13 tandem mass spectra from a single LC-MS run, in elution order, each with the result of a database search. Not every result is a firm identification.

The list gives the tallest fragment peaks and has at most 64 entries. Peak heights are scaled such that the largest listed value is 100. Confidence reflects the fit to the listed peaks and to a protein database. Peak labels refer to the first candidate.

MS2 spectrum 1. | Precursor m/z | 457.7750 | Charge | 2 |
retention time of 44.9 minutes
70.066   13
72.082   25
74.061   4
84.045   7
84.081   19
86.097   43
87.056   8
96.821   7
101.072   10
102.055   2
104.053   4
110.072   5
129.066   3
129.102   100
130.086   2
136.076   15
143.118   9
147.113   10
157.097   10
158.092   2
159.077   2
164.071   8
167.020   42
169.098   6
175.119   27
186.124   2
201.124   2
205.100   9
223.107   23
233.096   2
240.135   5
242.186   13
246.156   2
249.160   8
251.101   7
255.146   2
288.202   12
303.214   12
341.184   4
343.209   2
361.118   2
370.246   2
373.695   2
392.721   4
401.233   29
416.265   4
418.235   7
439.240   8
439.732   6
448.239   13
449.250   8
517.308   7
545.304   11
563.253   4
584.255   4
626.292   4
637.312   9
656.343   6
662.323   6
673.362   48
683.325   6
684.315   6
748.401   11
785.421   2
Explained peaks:
y(5) 673.36
Imm-L/I 86.10
y(6) 2+ 401.23
y(1) 175.12
Imm-K-NH3 84.08
b(2) 242.19
y(2) 288.20
y(4) 545.30
Imm-Q 101.07
Imm-E-H2O 84.05
y(5)-NH3 656.34
y(6)-NH3 2+ 392.72
y(3) 416.27
y(1)-NH3 158.09
Imm-E 102.06
b(3) 370.25
Sequences that fit:
#1 LKQEQLR: 99%
Share of listed intensity explained: 34% | Backbone bonds with an ion: 6 of 6 | Order taken from the database: none

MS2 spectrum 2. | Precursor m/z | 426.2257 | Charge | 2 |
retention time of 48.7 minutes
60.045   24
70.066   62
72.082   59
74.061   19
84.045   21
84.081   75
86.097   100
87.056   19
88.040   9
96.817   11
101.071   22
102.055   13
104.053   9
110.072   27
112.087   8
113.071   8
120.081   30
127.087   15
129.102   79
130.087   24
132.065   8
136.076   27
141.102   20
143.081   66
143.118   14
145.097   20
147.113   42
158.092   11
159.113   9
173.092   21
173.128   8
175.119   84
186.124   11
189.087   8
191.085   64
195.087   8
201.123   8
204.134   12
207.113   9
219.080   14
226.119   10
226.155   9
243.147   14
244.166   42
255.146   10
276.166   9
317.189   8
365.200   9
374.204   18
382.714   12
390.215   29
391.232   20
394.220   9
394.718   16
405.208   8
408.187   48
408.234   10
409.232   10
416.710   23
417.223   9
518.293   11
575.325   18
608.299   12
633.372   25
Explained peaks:
y(1)-H2O 129.10
Imm-K-NH3 84.08
a(2) 191.09
Imm-P 70.07
y(1) 147.11
y(2) 244.17
Imm-F 120.08
int NKF 390.22
y(5) 633.37
a(1) 60.05
y(1)-NH3 130.09
y(3) 391.23
Imm-N 87.06
y(3)-NH3 374.20
b(2) 219.08
y(6) 2+ 382.71
y(2)-H2O 226.16
Imm-M 104.05
parent-H2O 2+ 417.22
y(5) 2+ 317.19
Sequences that fit:
#1 SMNKFPK: 99%
Share of listed intensity explained: 41% | Backbone bonds with an ion: 5 of 6 | Order taken from the database: N3-K4

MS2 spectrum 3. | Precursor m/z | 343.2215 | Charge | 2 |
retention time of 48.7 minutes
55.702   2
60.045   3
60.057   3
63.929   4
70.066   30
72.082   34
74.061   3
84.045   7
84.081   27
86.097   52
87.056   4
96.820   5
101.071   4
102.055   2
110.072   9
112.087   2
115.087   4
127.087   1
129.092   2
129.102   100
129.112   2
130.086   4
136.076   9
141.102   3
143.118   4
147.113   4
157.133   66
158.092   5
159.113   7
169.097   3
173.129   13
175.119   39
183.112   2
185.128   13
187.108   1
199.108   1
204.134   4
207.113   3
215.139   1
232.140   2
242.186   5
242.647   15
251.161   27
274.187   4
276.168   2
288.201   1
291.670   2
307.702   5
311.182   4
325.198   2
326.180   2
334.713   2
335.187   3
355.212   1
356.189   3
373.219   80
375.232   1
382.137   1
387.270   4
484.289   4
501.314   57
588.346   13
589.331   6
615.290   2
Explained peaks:
a(2) 157.13
y(5) 501.31
Imm-L/I 86.10
y(1) 175.12
Imm-V 72.08
y(5) 2+ 251.16
y(5)-NH3 2+ 242.65
b(2) 185.13
y(6) 2+ 307.70
y(1)-NH3 158.09
y(5)-NH3 484.29
y(2) 232.14
Imm-R 129.11
Imm-R-NH3 112.09
Sequences that fit:
#1 AIGLVGR: 70%

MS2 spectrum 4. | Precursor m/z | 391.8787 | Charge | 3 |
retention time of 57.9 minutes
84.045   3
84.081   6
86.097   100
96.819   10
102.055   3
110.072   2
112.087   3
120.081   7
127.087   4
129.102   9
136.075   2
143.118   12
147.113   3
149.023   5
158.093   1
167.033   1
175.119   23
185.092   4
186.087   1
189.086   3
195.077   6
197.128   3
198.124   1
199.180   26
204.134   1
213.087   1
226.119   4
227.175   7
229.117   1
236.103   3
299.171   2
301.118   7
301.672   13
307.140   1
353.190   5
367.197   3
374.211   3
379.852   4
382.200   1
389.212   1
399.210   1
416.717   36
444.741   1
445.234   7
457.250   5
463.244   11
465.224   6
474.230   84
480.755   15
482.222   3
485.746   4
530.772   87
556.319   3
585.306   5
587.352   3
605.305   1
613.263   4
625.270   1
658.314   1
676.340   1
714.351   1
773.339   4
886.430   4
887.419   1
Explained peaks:
Imm-L/I 86.10
y(9) 2+ 530.77
y(8) 2+ 474.23
y(7) 2+ 416.72
a(2) 199.18
y(1) 175.12
y(5) 2+ 301.67
b(2) 227.18
y(8)-H2O 2+ 465.22
y(5)-NH3 585.31
Imm-E-H2O 84.05
Imm-E 102.06
Imm-R-NH3 112.09
y(6)-NH3 714.35
int LD 229.12
y(1)-NH3 158.09
y(3) 389.21
Sequences that fit:
#1 ILDTEGRVDR: 99%
Share of listed intensity explained: 68% | Backbone bonds with an ion: 6 of 9 | Order taken from the database: T4-E5, G6-R7, V8-D9

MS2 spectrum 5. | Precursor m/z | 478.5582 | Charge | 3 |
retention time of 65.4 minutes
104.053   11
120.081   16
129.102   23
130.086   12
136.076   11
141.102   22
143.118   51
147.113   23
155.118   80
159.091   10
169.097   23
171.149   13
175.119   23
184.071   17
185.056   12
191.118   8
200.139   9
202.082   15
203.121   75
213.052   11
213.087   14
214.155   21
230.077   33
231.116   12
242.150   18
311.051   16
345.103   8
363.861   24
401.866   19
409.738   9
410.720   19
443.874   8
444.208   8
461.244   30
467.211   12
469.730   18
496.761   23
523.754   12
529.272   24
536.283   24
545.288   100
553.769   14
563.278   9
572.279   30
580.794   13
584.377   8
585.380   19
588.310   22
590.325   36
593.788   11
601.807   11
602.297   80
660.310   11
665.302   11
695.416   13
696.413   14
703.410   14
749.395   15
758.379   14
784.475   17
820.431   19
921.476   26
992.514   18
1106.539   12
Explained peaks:
y(10) 2+ 545.29
b(2) 230.08
y(8) 2+ 461.24
y(8) 921.48
y(10) 3+ 363.86
y(10)-H2O 2+ 536.28
y(1) 147.11
y(9) 2+ 496.76
y(1)-H2O 129.10
y(7) 2+ 410.72
y(7) 820.43
y(9) 992.51
Imm-F 120.08
a(2) 202.08
y(6) 749.40
y(1)-NH3 130.09
b(2)-NH3 213.05
y(12) 2+ 660.31
b(3) 345.10
Sequences that fit:
#1 NDDPATASRPFDK: 99%
Share of listed intensity explained: 33% | Backbone bonds with an ion: 8 of 12 | Order taken from the database: S8-D12

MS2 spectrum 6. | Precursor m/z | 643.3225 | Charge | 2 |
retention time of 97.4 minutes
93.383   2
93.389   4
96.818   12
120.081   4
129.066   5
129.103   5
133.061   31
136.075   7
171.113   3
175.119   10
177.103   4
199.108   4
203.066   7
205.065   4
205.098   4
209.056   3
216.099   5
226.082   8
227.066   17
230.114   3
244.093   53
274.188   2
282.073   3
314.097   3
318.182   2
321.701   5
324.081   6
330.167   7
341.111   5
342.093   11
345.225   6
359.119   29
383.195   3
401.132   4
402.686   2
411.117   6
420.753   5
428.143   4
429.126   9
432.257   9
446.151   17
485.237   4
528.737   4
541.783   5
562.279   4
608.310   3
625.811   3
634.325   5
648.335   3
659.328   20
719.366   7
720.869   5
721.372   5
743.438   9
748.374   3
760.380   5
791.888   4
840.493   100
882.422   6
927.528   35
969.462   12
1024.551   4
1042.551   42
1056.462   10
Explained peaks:
y(8) 840.49
b(2) 244.09
y(10) 1042.55
y(9) 927.53
b(3) 359.12
b(2)-NH3 227.07
b(4) 446.15
b(3)-NH3 342.09
y(1) 175.12
y(7) 743.44
b(4)-NH3 429.13
y(4) 432.26
b(2)-H2O 226.08
int DS 203.07
y(3) 345.23
y(6) 2+ 321.70
y(8) 2+ 420.75
a(2) 216.10
b(3)-H2O 341.11
parent-H2O 2+ 634.33
b(4)-H2O 428.14
int PT 199.11
y(10)-H2O 1024.55
int AV 171.11
int SPTP 383.20
y(2) 274.19
Sequences that fit:
#1 DQDSPTPLSAVR: 99%
Share of listed intensity explained: 65% | Backbone bonds with an ion: 9 of 11 | Order taken from the database: D1-Q2, P7-L8

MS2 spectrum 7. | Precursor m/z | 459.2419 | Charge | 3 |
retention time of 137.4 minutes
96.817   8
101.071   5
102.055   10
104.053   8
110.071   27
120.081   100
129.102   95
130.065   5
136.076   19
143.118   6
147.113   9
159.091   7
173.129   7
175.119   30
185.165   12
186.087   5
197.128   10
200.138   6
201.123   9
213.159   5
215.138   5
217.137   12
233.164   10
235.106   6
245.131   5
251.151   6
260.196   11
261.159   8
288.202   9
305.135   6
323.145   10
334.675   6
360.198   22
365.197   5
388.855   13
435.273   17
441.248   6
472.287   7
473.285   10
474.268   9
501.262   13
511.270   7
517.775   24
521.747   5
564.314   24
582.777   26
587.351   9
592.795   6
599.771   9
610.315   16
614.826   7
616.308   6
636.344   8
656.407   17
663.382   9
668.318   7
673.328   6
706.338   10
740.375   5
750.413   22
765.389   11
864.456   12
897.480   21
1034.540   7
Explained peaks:
Imm-F 120.08
y(1) 175.12
Imm-H 110.07
y(3) 360.20
Imm-Y 136.08
y(8) 2+ 501.26
y(7) 864.46
y(6) 765.39
y(4) 473.29
Imm-E 102.06
y(5) 636.34
y(10) 2+ 614.83
b(10)-NH3 2+ 592.80
b(6) 740.38
Sequences that fit:
#1 FNIHVEYINAR: 99%
Share of listed intensity explained: 33% | Backbone bonds with an ion: 8 of 10 | Order taken from the database: N2-I3, N9-A10

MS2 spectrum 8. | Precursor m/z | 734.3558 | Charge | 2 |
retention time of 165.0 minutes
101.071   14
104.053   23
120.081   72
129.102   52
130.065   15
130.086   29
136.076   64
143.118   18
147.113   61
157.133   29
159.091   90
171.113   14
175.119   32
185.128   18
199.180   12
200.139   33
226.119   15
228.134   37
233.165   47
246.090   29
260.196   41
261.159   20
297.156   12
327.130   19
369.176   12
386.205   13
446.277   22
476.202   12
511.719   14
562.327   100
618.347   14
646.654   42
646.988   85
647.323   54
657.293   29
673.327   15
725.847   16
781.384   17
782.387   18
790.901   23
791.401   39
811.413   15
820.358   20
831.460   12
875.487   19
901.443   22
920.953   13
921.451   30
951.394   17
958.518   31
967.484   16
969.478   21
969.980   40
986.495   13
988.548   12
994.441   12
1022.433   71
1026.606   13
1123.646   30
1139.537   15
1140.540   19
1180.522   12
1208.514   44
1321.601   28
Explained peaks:
Imm-W 159.09
b(10) 1022.43
Imm-Y 136.08
y(1) 147.11
y(1)-H2O 129.10
b(11) 1208.51
y(2) 260.20
y(1)-NH3 130.09
b(7) 657.29
b(12) 1321.60
Imm-M 104.05
y(3) 446.28
b(8) 820.36
b(9) 951.39
parent-NH3 2+ 725.85
y(6) 811.41
b(10) 2+ 511.72
y(10)-NH3 1180.52
a(10) 994.44
b(9) 2+ 476.20
Sequences that fit:
#1 RGGSPSDYMAWLK: 99%
Share of listed intensity explained: 36% | Backbone bonds with an ion: 6 of 12 | Order taken from the database: R1-D7

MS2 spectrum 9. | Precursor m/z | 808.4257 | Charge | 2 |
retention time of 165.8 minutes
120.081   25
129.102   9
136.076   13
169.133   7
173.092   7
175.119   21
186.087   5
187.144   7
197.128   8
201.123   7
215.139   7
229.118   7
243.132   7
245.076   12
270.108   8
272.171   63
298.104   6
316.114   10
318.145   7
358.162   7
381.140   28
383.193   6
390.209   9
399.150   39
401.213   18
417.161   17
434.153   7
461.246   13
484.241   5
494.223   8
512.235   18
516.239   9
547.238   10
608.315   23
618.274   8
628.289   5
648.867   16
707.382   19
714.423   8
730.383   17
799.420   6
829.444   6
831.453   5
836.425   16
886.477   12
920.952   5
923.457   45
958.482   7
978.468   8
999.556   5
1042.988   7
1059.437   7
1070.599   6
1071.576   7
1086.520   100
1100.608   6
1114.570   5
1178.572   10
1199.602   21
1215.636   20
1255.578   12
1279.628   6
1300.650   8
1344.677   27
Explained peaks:
y(2) 272.17
b(12) 1344.68
Imm-F 120.08
b(11) 2+ 608.32
y(1) 175.12
b(11) 1215.64
y(3) 401.21
y(11) 2+ 648.87
y(4) 516.24
b(10) 1100.61
parent-H2O 2+ 799.42
Sequences that fit:
#1 FGDVLIAIRDDEPR: 90%
Share of listed intensity explained: 26% | Backbone bonds with an ion: 5 of 13 | Order taken from the database: F1-D3, V4-D10
Probable second peptide in the scan: EDATIYSEVFATNR/2 at m/z 808.38, with b(2) 245.08, b(3) 316.11, y(3) 390.21, b(4) 417.16, y(4) 461.25, y(6) 707.38, y(7) 836.43, y(8) 923.46, y(9) 1086.52, y(10) 1199.60, y(11) 1300.65

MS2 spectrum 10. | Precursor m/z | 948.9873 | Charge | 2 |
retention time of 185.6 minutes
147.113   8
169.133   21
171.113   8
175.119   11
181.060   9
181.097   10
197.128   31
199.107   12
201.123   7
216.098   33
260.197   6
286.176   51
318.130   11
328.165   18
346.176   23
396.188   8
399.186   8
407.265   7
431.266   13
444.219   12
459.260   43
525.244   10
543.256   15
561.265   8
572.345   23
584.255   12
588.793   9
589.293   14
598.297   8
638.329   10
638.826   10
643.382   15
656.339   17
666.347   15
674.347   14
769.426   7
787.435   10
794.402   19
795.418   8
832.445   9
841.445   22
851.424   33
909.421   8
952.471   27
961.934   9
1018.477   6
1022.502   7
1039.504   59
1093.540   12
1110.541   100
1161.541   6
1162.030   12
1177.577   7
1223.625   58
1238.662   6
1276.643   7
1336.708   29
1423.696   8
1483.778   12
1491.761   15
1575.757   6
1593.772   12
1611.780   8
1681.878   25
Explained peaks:
y(12) 1110.54
y(11) 1039.50
y(13) 1223.63
int PTFL 459.26
y(9) 851.42
b(2) 216.10
y(14) 1336.71
y(10) 952.47
y(17) 1681.88
int PTFLI 572.35
int PTF 346.18
y(17) 2+ 841.45
y(8) 794.40
int PTF-H2O 328.17
b(6)-H2O 656.34
b(5)-H2O 543.26
y(6) 666.35
int PTFLIA 643.38
b(6) 674.35
y(15) 1483.78
int PT 199.11
b(7) 787.44
int PT-H2O 181.10
y(1) 147.11
b(4)-H2O 396.19
b(5) 561.27
int PT-CO 171.11
y(3) 407.27
b(7)-H2O 769.43
y(2) 260.20
Sequences that fit:
#1 SQPTFLIASTGGAGSDFLK: 99%
Share of listed intensity explained: 63% | Backbone bonds with an ion: 13 of 18 | Order taken from the database: S1-Q2, P3-T4, G12-A13, G14-D16

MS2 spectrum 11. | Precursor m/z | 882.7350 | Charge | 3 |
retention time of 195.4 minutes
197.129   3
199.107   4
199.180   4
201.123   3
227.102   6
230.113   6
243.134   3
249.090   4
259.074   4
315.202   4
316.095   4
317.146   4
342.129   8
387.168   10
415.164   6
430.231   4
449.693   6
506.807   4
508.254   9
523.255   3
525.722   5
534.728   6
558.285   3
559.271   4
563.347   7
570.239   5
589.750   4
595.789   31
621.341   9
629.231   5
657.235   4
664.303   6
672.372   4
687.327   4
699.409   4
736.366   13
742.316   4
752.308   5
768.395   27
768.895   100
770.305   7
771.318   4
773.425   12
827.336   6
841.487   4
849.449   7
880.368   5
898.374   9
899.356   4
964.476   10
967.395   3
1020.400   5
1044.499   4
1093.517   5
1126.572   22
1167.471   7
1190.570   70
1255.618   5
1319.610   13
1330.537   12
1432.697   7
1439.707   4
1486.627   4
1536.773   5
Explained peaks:
y(10) 1190.57
y(10) 2+ 595.79
y(10)-CH4SO 1126.57
y(6) 736.37
y(11) 1319.61
y(8) 964.48
b(8) 898.37
y(5) 621.34
y(4) 508.25
int PED 342.13
y(12) 1432.70
y(7) 849.45
b(7) 827.34
b(8)-H2O 880.37
int PEDLD 570.24
b(6)-H2O 752.31
y(11)-CH4SO 1255.62
y(9) 1093.52
int STQ 317.15
b(2) 249.09
b(5) 657.24
int STQL 430.23
b(9)-H2O 967.40
Sequences that fit:
#1 TM[Oxidation]C[Carbamidomethyl]TFLGASTQLEPEDLDLSM[Oxidation]VR: 90%
Share of listed intensity explained: 44% | Backbone bonds with an ion: 13 of 22 | Order taken from the database: T1-M2, C3-F5, L6-G7, S9-Q11, S20-R23

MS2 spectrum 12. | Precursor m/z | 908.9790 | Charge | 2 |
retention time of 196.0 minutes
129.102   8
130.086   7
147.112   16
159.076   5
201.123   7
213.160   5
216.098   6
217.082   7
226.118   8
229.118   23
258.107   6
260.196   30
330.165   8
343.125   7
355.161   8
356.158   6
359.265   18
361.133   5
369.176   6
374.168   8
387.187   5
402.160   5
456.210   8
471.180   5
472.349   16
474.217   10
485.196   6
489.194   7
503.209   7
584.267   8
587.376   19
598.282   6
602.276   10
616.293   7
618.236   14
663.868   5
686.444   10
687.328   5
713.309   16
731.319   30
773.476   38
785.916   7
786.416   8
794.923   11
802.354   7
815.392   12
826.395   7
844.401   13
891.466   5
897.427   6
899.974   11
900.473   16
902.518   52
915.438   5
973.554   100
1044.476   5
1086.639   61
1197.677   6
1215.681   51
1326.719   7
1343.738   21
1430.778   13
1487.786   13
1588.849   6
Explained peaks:
y(9) 973.55
y(10) 1086.64
y(8) 902.52
y(11) 1215.68
y(7) 773.48
b(7) 731.32
y(2) 260.20
b(2) 229.12
y(12) 1343.74
y(5) 587.38
y(3) 359.27
y(1) 147.11
y(4) 472.35
b(7)-H2O 713.31
parent-NH3 2+ 900.47
y(13) 1430.78
b(8) 844.40
y(14) 1487.79
parent-H2O 2+ 899.97
y(15) 2+ 794.92
y(6) 686.44
b(6) 602.28
b(5) 474.22
int TGSQ 374.17
y(15)-NH3 2+ 786.42
b(3) 330.17
b(5)-H2O 456.21
y(1)-H2O 129.10
b(6)-H2O 584.27
y(12)-NH3 1326.72
a(2) 201.12
y(15)-H2O 2+ 785.92
y(1)-NH3 130.09
b(8)-H2O 826.40
int DT 217.08
y(11)-H2O 1197.68
int SQ 216.10
b(9)-H2O 897.43
y(15) 1588.85
b(4)-H2O 369.18
int QE 258.11
b(4) 387.19
b(9) 915.44
int DTGS 361.13
int LV 213.16
b(10) 1044.48
int GSQE 402.16
int TG 159.08
Sequences that fit:
#1 IDTGSQELAESVDLVIK: 99%
Share of listed intensity explained: 87% | Backbone bonds with an ion: 15 of 16 | Order taken from the database: I1-D2

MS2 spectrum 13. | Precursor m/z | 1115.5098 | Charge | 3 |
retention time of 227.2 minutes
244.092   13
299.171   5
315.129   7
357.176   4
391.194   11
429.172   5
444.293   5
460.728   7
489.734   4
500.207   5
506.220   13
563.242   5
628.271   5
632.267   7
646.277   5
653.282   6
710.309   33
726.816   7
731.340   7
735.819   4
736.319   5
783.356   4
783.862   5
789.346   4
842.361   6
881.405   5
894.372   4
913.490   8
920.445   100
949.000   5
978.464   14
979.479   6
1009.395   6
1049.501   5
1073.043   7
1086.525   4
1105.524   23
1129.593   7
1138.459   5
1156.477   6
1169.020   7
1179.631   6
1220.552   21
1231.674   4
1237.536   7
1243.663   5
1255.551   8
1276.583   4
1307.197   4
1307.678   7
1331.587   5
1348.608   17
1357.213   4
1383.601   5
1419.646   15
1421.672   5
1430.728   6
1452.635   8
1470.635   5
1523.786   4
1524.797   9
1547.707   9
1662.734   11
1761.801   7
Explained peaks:
y(8) 920.45
y(6) 710.31
y(10) 1105.52
y(11) 1220.55
y(12) 1348.61
y(13) 1419.65
int QD 244.09
y(4) 506.22
y(3) 391.19
y(16) 1662.73
y(15) 1547.71
b(12) 1255.55
b(14)-H2O 1452.64
b(12)-H2O 1237.54
int AQD 315.13
y(17) 1761.80
y(8) 2+ 460.73
b(11) 1156.48
y(5) 653.28
b(11)-H2O 1138.46
b(13) 1383.60
b(7)-H2O 646.28
int QDGQ 429.17
b(14) 1470.64
y(12)-NH3 1331.59
y(17) 2+ 881.41
b(6) 563.24
Sequences that fit:
#1 FDGTAATTEDFVQSIVDGAAQDGQPLGFDSER: 99%
Share of listed intensity explained: 63% | Backbone bonds with an ion: 17 of 31 | Order taken from the database: F1-A6, T7-F11, G18-A19, G23-Q24, P25-L26, S30-R32

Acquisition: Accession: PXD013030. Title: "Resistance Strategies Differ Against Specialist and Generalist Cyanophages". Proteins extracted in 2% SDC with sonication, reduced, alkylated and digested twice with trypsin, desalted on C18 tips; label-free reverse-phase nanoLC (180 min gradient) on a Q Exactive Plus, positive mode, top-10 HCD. Sample conditions: organism: Synechococcus; treatment: uninfected. Protein digestion was performed with trypsin. The spectra were recorded with HCD fragmentation.